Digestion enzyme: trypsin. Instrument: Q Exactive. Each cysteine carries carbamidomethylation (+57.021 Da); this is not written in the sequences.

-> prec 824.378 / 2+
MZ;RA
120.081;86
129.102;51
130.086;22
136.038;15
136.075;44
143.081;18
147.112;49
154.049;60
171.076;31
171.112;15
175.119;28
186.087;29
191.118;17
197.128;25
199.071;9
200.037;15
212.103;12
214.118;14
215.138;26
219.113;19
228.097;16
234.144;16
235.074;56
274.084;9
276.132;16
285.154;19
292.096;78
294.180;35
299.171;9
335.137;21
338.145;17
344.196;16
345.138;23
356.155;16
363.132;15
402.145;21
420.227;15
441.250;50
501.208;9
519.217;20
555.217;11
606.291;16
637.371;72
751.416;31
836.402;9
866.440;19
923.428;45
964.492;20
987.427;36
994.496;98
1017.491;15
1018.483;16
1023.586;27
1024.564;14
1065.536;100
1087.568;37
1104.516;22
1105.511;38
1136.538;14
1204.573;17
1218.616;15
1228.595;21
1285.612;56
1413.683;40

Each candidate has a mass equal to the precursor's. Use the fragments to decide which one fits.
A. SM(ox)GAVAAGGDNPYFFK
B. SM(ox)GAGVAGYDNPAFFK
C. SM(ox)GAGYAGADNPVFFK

C, which is SM(ox)GAGYAGADNPVFFK. Match counts for b and y ions: 8 for A, 10 for B and 14 for C.

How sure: very high
Interpreted peaks: {"imm F": 120.081, "y1-H2O": 129.102, "y1-NH3": 130.086, "imm Y": 136.075, "y1": 147.112, "b2-CH4SO": 171.076, "internal-GAG": 186.087, "internal-PV": 197.128, "internal-NP": 212.103, "b3-CH4SO": 228.097, "b2": 235.074, "b3-H2O": 274.084, "b3": 292.096, "y2": 294.180, "a4": 335.137, "internal-PVF": 344.196, "b5-CH4SO": 356.155, "b4": 363.132, "b5-H2O": 402.145, "y3": 441.250, "b6-CH4SO": 519.217, "y11-NH3 2+": 606.291, "y5": 637.371, "y6": 751.416, "y7": 866.440, "y9": 994.496, "y10": 1065.536, "y11": 1228.595, "y12": 1285.612, "y14": 1413.683}